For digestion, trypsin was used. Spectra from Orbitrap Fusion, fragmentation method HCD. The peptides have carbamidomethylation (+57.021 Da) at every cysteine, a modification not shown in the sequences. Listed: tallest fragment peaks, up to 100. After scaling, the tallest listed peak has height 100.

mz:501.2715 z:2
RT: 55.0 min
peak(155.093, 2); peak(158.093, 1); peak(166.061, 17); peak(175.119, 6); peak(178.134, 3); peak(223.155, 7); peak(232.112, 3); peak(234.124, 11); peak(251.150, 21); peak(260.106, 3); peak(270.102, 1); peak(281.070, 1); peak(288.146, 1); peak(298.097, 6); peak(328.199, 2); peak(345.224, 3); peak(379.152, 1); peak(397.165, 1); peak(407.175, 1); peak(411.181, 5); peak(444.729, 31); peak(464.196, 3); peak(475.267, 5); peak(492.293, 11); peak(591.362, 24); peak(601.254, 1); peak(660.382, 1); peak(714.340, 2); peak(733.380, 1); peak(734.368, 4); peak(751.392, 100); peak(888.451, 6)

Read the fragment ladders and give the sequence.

Converting the precursor at m/z 501.2715 (2+) to neutral mass gives 1000.528 Da.

We read the y series from the C-terminus, starting from water plus a proton (19.018):
y1 175.119: +156.101 = R
y3 345.224: +170.105 = tentatively A + V, or G + L/I, order unknown
y4 492.293: +147.069 = F
y5 591.362: +99.069 = V
y6 751.392: +160.030 = C(+57.02)
y7 888.451: +137.059 = H
Spacing between the final y ion and MH+: 113.08 = L/I

From a start of one proton (1.007), the b ions read from the N-terminal end:
b2 251.150: +250.143 = tentatively H + L/I, order unknown
b3 411.181: +160.031 = C(+57.02)
b? 714.340: +303.159 = tentatively F + R, order unknown
From the final b ion to the full peptide (MH+, water subtracted): 269.19 = tentatively L/I + R, order unknown

From b 714.340, y 345.224 and the neutral mass: 57.02 = G
From b 714.340, y 175.119 and the neutral mass: 113.08 = L/I

The match is IHCVFGIR (calculated mass 1000.528 Da). The mass differences alone cannot distinguish L from I.

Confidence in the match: 0.99
Assigned peaks:
y1-NH3	158.093
y1	175.119
a2	223.155
internal-CV-CO	232.112
b2	251.150
internal-CV	260.106
internal-HC-CO	270.102
internal-HC	298.097
y3-NH3	328.199
y3	345.224
internal-HCV	397.165
internal-CVF	407.175
b3	411.181
y7++	444.729
internal-CVFG	464.196
y4-NH3	475.267
y4	492.293
y5	591.362
b6	714.340
y6-NH3	734.368
y6	751.392
y7	888.451